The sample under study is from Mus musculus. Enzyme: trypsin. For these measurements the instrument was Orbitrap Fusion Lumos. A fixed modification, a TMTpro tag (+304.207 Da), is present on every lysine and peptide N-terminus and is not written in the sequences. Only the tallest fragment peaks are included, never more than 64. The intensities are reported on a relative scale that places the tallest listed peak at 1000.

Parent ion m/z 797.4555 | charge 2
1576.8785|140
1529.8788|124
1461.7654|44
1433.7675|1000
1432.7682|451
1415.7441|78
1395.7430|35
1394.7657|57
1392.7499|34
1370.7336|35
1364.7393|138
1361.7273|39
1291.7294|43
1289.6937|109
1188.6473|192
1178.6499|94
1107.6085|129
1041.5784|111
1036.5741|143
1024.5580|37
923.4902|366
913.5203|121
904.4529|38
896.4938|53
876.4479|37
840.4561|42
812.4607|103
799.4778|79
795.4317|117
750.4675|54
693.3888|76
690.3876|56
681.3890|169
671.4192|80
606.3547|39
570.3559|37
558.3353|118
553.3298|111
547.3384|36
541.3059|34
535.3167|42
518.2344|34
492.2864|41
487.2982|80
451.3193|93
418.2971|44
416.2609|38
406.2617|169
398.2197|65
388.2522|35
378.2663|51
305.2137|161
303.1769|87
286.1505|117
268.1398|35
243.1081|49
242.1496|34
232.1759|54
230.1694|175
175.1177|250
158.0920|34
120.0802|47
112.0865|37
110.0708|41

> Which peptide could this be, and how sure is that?
TFQNQIAAIQR
Posterior probability: 99%

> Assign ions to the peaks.
y1 (175.1177) | y2 (303.1769) | y3 (416.2609) | y4 (487.2982) | y5 (558.3353) | y6 (671.4192) | y7 (799.4778) | y8 (913.5203) | y9 (1041.5784) | y10 (1188.6473) | b1 (406.2617) | b2 (553.3298) | b3 (681.3890) | b4 (795.4317) | b5 (923.4902) | b6 (1036.5741) | b7 (1107.6085) | b8 (1178.6499) | b9 (1291.7294) | y1-17 (158.0920) | y2-17 (286.1505) | y5-17 (541.3059) | y8-17 (896.4938) | y9-17 (1024.5580) | b2-18 (535.3167) | a1 (378.2663) | internal QI (242.1496) | internal QN (243.1081) | internal FQNQ (518.2344) | imm(R-17) (112.0865) | imm(F) (120.0802) | tag ion (305.2137)

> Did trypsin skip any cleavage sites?
None present.